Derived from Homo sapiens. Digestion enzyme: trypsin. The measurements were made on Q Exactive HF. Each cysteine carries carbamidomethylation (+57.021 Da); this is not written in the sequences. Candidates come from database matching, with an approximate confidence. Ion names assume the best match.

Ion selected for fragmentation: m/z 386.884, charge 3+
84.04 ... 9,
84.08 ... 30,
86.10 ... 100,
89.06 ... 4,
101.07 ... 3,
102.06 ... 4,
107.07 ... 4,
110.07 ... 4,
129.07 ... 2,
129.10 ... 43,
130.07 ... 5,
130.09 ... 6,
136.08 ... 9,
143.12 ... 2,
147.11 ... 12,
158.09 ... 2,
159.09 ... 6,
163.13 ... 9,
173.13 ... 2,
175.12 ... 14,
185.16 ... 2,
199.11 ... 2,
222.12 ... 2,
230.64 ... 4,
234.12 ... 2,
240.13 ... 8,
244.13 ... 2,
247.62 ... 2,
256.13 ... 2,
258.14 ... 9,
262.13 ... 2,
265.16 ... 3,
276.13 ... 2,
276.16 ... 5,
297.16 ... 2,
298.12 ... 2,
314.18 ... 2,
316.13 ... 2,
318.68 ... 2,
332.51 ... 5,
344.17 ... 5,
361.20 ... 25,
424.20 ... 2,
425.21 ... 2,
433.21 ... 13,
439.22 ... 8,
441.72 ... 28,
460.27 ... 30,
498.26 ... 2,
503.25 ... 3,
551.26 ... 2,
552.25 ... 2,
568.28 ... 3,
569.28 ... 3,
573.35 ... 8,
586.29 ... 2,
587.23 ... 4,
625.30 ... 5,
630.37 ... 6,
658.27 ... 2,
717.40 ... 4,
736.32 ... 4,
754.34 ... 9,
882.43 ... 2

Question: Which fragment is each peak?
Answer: y1 = 175.12, y2 = 361.20, y3 = 460.27, y3++ = 230.64, y4 = 573.35, y5 = 630.37, y6 = 717.40, b3 = 314.18, b6 = 586.29, y1-NH3 = 158.09, y2-NH3 = 344.17, y3-NH3++ = 222.12, b2-NH3 = 240.13, b3-NH3 = 297.16, b4-NH3 = 425.21, b6-H2O = 568.28, a1 = 101.07, internal-SGL = 258.14, Imm-Q-NH3 = 84.04, Imm-K-NH3 = 84.08, Imm-L/I = 86.10, Imm-W = 159.09

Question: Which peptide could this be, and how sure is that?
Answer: QKGQSGLVWR
Probability correct: 99%

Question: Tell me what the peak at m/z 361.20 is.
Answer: m/z 361.20 is assigned as y2, that is, the last 2 residues (WR), charge 1+.

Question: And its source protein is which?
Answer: Filaggrin (FLG, P20930), residues 3966 to 3975.

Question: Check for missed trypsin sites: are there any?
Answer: Yes, 1; the enzyme did not cut after K2.

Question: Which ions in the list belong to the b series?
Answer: b3 and b6.